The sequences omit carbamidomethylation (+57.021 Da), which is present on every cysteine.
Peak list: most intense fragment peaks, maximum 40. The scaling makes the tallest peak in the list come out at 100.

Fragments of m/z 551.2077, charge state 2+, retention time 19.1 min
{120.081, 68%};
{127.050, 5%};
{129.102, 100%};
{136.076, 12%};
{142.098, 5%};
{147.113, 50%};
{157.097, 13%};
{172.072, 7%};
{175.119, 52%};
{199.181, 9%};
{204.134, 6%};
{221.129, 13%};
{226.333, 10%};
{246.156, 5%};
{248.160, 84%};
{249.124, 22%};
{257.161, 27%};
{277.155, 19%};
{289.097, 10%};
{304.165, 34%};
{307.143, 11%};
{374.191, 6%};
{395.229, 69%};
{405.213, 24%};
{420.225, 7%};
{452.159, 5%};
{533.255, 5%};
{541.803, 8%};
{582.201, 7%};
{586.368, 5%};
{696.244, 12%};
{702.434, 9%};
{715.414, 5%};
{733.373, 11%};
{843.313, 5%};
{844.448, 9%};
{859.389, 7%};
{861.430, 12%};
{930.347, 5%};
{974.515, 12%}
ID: GNSFNCDCK [high, 99%]
Modified residues: only the fixed ones
Calculated mass: 1100.4015 Da
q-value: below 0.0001
Taxon: Rattus norvegicus
Neutral mass: 1100.401 Da
Residues whose order the peaks leave open: G1-N2, C6-D7
Interpreted peaks: 120.081 -> immonium F, 129.102 -> y1-H2O, 147.113 -> y1, 172.072 -> b2, 307.143 -> y2, 582.201 -> y4, 696.244 -> y5, 843.313 -> y6, 930.347 -> y7
Probable second peptide in the scan: KLQSLEQEK, 2+, precursor 551.81. Ions: 533.255 -> y4, 733.373 -> y6, 861.430 -> y7, 974.515 -> y8

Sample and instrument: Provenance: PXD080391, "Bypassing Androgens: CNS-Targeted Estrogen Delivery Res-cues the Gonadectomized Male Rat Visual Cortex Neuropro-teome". Taxon: Rattus norvegicus. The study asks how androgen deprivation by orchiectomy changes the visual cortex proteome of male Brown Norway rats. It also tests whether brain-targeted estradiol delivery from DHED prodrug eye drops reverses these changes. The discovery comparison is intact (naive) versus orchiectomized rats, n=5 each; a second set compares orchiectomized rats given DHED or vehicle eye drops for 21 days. Visual cortex homogenized in 8 M urea, reduced, alkylated, trypsin digested, C18 cleanup; nanoLC on PepMap Neo C18 with Orbitrap Exploris 480, positive mode, DDA (90 min gradient) and DIA (60 min, variable 8 m/z windows). Sample details: strain: Brown Norway; material: visual cortex. Digestion: trypsin. Instrument used: Orbitrap Exploris 480.